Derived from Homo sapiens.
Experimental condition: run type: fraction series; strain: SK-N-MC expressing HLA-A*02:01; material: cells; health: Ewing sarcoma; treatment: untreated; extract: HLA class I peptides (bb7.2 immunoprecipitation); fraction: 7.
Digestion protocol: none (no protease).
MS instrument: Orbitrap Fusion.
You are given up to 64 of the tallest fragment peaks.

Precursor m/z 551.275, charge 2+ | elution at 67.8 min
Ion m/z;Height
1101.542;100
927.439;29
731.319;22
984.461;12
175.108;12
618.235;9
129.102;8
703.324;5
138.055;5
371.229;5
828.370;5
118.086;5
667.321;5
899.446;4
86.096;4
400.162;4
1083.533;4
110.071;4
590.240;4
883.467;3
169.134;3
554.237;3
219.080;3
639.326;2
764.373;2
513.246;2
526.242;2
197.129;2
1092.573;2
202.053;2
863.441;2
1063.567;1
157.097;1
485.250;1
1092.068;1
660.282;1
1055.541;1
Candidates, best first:
1. AM[+15.9949]FDHIPVGV - confident
Molecular formula: C50H76N12O14S; Backbone bonds with an ion: 6 of 9; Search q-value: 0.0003; Protein: RNA-splicing ligase RtcB homolog (RTCB, Q9Y3I0); Location: 146-155; Species: Homo sapiens; Precursor neutral mass: 1100.535 Da
Ion assignments: 118.086 -> y1 | 175.108 -> y2 | 371.229 -> y4 | 883.467 -> y8 | 219.080 -> b2 | 618.235 -> b5 | 731.319 -> b6 | 828.370 -> b7 | 927.439 -> b8 | 984.461 -> b9 | 157.097 -> y2-H2O | 554.237 -> b5-CH4SO | 667.321 -> b6-CH4SO | 764.373 -> b7-CH4SO | 863.441 -> b8-CH4SO | 590.240 -> a5 | 703.324 -> a6 | 899.446 -> a8 | 1101.542 -> parent | 400.162 -> int(FDH) | 513.246 -> int(FDHI) | 86.096 -> imm. L/I | 110.071 -> imm. H